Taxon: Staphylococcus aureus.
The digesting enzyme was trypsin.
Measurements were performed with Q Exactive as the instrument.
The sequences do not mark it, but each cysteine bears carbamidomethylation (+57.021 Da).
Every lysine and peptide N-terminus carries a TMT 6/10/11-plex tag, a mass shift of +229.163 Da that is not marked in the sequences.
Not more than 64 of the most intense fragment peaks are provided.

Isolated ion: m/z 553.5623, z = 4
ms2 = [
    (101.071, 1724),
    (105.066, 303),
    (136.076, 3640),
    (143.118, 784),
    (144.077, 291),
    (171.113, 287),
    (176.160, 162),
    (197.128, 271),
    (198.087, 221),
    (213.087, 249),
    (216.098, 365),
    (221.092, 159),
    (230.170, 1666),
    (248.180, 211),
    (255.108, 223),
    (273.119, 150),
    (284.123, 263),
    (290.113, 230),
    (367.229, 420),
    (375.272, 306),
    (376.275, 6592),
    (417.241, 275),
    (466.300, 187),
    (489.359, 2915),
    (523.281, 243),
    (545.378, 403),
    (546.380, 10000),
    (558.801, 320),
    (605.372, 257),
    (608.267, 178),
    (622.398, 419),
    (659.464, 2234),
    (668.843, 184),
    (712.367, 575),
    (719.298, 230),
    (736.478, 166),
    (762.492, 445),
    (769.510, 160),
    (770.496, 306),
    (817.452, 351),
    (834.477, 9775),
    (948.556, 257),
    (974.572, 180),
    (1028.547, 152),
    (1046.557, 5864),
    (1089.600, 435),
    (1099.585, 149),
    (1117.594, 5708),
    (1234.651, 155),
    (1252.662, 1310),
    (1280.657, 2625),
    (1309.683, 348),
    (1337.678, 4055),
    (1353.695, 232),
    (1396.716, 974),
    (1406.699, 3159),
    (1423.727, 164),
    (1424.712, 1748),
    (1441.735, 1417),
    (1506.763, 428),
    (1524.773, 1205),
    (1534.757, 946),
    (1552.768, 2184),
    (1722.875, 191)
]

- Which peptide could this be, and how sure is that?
  HVRPDPDAYGSQLGLK [0.99]

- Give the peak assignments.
  - imm. Q, 101.071
- imm. Y, 136.076
- internal-LG-CO, 143.118
- internal-LG, 171.113
- internal-SQ-H2O, 198.087
- internal-PD, 213.087
- internal-SQ, 216.098
- internal-YG, 221.092
- cleaved tag, 230.170
- internal-GSQ-H2O, 255.108
- internal-GSQ, 273.119
- internal-PDA, 284.123
- b1, 367.229
- y1, 376.275
- b2, 466.300
- y2, 489.359
- y3, 546.380
- b3-NH3, 605.372
- b3, 622.398
- y4, 659.464
- y5-NH3, 770.496
- b5-NH3, 817.452
- b5, 834.477
- b7-H2O, 1028.547
- b7, 1046.557
- a8, 1089.600
- b8-H2O, 1099.585
- b8, 1117.594
- a9, 1252.662
- b9, 1280.657
- a10, 1309.683
- b10, 1337.678
- a11, 1396.716
- b11-H2O, 1406.699
- b11, 1424.712
- a12, 1524.773
- b12-H2O, 1534.757
- b12, 1552.768
- b14, 1722.875

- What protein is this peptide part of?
  Bifunctional oligoribonuclease and PAP phosphatase nrnA (nrnA, A0A380EJY5), residues 23 to 38 (not unique: other genes encoding it, 6).

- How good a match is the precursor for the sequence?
  m/z (calc) = 553.5626; error = -0.6 ppm.

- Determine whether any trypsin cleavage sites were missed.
  Missed cleavages: none.

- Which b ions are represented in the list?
  b1, b2, b3, b5, b7, b8, b9, b10, b11, b12 and b14.